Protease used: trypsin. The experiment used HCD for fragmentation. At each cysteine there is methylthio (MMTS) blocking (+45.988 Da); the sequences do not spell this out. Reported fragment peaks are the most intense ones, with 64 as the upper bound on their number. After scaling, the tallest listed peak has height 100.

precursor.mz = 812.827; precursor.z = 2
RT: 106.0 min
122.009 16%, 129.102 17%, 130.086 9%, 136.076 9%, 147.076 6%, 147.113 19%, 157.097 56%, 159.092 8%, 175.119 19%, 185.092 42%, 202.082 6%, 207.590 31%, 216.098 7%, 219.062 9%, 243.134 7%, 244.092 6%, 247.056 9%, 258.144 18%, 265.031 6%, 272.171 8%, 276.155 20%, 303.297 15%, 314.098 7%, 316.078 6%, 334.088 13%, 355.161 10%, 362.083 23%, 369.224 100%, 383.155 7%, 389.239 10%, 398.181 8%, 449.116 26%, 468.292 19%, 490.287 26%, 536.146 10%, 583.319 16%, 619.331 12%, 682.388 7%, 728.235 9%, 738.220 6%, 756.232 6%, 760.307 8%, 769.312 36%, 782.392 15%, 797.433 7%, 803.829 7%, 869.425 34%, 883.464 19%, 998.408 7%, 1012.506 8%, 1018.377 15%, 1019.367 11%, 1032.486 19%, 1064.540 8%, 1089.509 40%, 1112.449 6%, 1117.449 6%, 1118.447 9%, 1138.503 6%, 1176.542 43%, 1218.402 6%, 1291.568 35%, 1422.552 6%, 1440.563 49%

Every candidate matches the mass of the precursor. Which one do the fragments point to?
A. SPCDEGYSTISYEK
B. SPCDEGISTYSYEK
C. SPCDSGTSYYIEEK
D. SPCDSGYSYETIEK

The answer is D, SPCDSGYSYETIEK.

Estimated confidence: confident
Annotation: 129.10 = y1-H2O+; 130.09 = y1-NH3+; 136.08 = imm. Y; 147.11 = y1+; 157.10 = a2+; 185.09 = b2+; 219.06 = PC-CO internal; 243.13 = IE internal; 247.06 = PC internal; 258.14 = y2-H2O+; 265.03 = CD internal; 276.16 = y2+; 316.08 = b3-H2O+; 334.09 = b3+; 362.08 = PCD internal; 389.24 = y3+; 449.12 = b4+; 490.29 = y4+; 536.15 = b5+; 619.33 = y5+; 728.24 = a7+; 738.22 = b7-H2O+; 756.23 = b7+; 760.31 = y13-H2O++; 769.31 = y13++; 782.39 = y6+; 803.83 = p-H2O++; 869.43 = y7+; 1032.49 = y8+; 1089.51 = y9+; 1176.54 = y10+; 1218.40 = b11-H2O+; 1291.57 = y11+; 1422.55 = y12-H2O+; 1440.56 = y12+